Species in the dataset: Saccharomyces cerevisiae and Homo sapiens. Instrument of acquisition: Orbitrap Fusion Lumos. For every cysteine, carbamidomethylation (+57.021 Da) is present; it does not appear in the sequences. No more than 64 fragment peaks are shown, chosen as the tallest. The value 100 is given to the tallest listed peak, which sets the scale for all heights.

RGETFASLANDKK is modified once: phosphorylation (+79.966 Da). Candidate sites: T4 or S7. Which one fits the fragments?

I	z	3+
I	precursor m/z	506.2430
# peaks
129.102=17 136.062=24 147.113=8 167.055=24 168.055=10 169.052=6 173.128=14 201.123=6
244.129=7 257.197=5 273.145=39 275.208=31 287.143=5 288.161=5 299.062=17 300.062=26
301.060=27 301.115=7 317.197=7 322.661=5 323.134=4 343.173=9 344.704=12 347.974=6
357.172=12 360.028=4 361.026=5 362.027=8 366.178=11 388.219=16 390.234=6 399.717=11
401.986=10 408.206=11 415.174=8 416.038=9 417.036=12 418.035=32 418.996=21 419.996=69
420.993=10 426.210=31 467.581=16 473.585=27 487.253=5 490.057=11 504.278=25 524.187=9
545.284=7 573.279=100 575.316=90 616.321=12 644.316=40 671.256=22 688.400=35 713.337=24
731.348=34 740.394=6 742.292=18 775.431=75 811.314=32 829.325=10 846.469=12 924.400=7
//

The observation of b5 at 671.256, b6 at 742.292 and y7 at 775.431 is consistent with T4 and inconsistent with S7. The site is T4, that is, RGET(ph)FASLANDKK.

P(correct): 0.99
Assigned peaks: 573.279 [b5-H3PO4]; 575.316 [y5]; 775.431 [y7]; 644.316 [b6-H3PO4]; 688.400 [y6]; 731.348 [b7-H3PO4]; 811.314 [b7-H2O]; 275.208 [y2]; 426.210 [b4-H3PO4]; 473.585 [p-H3PO4³⁺]; 504.278 [y4]; 671.256 [b5]; 742.292 [b6]; 129.102 [y1-H2O]; 388.219 [y7²⁺]; 173.128 [int SL-CO]; 846.469 [y8]; 344.704 [y6²⁺]; 366.178 [b7-H3PO4²⁺]; 829.325 [b7]; 524.187 [b4]; 343.173 [b3]; 147.113 [y1]; 301.115 [int AND]; 244.129 [y4-NH3²⁺]; 924.400 [b8-H2O]; 201.123 [int SL]; 390.234 [y3]; 288.161 [y5²⁺]; 322.661 [b6-H3PO4²⁺]; 287.143 [b5-H3PO4²⁺]; 487.253 [y4-NH3]; 257.197 [y2-H2O]